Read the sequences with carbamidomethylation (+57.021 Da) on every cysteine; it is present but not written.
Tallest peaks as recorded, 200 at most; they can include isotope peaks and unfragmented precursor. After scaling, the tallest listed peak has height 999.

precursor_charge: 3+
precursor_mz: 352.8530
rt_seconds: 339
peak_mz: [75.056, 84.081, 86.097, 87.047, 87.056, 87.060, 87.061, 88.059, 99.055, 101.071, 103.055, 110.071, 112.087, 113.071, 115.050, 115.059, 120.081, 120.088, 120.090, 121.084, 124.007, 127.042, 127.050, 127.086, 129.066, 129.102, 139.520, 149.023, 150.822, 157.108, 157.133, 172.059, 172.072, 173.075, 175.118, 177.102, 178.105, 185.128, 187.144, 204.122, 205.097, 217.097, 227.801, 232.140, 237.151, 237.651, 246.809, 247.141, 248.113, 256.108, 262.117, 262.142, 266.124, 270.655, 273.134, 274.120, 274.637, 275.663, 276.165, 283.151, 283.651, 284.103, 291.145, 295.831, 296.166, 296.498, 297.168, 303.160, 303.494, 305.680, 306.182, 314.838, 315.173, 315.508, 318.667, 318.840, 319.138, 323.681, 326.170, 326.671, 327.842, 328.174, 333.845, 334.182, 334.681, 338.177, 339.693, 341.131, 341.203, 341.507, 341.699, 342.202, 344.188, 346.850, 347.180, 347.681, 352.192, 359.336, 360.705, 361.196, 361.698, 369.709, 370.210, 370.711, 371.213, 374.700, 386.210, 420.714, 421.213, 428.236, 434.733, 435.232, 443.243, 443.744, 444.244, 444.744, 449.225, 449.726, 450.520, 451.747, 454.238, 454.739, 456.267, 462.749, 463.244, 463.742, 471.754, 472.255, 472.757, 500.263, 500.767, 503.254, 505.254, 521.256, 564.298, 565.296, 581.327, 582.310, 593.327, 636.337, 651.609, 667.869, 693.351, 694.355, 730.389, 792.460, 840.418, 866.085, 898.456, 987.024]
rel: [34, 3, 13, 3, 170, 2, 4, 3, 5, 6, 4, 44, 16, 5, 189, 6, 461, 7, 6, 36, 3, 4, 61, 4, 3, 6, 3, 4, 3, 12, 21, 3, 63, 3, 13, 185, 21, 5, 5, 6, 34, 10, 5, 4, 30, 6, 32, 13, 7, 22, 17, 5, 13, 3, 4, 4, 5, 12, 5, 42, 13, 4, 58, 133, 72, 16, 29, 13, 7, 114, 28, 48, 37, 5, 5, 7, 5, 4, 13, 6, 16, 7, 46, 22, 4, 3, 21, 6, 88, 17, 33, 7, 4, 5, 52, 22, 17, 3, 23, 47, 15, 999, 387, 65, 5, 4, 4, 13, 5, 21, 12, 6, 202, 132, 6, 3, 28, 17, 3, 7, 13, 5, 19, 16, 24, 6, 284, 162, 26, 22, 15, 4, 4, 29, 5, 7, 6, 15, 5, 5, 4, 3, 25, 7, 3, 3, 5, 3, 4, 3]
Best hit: GGGFGAHGR[Dimethyl]GR (fairly confident, 85%); anything else (doubtful, 15%)
Modified residues: dimethylation on R9
Elemental formula: C44H69N19O12
Calculated monoisotopic mass: 1055.5373 Da
Precursor error: -0.1 ppm
Matched intensity: 81%
Backbone bonds with an ion: 8 of 10
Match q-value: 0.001
From protein: RNA-binding protein 3 (RBM3, P98179)
Observed mass: 1055.537 Da
Order not shown by the fragments: G5-A6, G8-R9
Matched peaks:
- y1 +R, 175.118
- y2 +G, 232.140
- y4++ +GR[Dimethyl], 237.151
- y5++ +H, 305.680
- y7++ +GA, 369.709
- y8++ +F, 443.243
- y8+++, 295.831
- y9++ +G, 471.754
- y9+++, 314.838
- y10++ +G, 500.263
- y10+++, 333.845
- b2 +GG, 115.050
- b3 +G, 172.072
- b4 +F, 319.138
- y1-H2O, 157.108
- y4-NH3, 456.267
- y5-NH3, 593.327
- y7-NH3++, 361.196
- y8-NH3++, 434.733
- y9-NH3++, 463.244
- a2, 87.056
- a4, 291.145
- precursor-H2O+++, 346.850
- precursor-NH3+++, 347.180
- int. GA-CO, 101.071
- int. GA, 129.066
- int. GF-CO, 177.102
- int. GF, 205.097
- int. GGF, 262.117
- int. GAH, 266.124
- Imm-H, 110.071
- Imm-R-NH3, 112.087
- Imm-F, 120.081
- a2 isotope, 88.059
- Imm-F isotope, 121.084
- b3 isotope, 173.075
- int. GF-CO isotope, 178.105
- y4++ isotope, 237.651
- y8+++ isotope, 296.166
- y8+++ 2nd isotope, 296.498
- y5++ isotope, 306.182
- y9+++ isotope, 315.173
- y9+++ 2nd isotope, 315.508
- y10+++ isotope, 334.182
- y7-NH3++ isotope, 361.698
- y7++ isotope, 370.210
- y7++ 2nd isotope, 370.711
- y7++ 3rd isotope, 371.213
- y8-NH3++ isotope, 435.232
- y8++ isotope, 443.744
- y8++ 2nd isotope, 444.244
- y8++ 3rd isotope, 444.744
- y9-NH3++ isotope, 463.742
- y9++ isotope, 472.255
- y9++ 2nd isotope, 472.757
- y10++ isotope, 500.767

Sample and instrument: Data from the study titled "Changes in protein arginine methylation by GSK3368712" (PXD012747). The sample is from Homo sapiens. The peptides come from proteins digested with trypsin. MS2 fragmentation method: HCD.